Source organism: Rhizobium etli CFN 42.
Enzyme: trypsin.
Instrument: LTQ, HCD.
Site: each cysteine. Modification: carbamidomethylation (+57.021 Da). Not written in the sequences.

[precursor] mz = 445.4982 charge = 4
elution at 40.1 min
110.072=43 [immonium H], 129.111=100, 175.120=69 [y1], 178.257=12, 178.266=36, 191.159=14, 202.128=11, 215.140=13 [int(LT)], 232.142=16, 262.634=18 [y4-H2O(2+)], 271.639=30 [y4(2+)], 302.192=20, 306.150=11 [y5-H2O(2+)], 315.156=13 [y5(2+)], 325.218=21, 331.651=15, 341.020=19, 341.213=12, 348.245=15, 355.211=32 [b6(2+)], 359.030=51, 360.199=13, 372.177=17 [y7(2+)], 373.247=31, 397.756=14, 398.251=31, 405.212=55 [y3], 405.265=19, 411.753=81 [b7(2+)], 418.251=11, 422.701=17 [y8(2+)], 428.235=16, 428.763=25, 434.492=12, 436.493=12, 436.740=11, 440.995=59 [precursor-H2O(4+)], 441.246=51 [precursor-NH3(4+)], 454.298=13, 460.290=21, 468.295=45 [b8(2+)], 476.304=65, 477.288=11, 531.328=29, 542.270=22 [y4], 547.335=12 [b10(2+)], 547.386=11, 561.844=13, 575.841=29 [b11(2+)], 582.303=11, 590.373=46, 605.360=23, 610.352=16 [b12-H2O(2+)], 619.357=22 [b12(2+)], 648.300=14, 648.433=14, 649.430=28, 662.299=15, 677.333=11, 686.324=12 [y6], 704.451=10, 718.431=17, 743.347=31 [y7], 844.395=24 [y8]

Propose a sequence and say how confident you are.
RRPEGIILTGGSHTER
How sure: near certain

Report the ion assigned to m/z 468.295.
Assignment for m/z 468.295: b8(2+), i.e. the first 8 residues (RRPEGIIL), charge 2+.

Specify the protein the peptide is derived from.
Probable transcriptional regulator protein, LacI family (RHE_PC00141, Q2K1I8), residues 111 to 126.

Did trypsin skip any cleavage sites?
1; cleavage was missed after R1.

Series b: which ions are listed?
b6, b7, b8, b10, b11 and b12.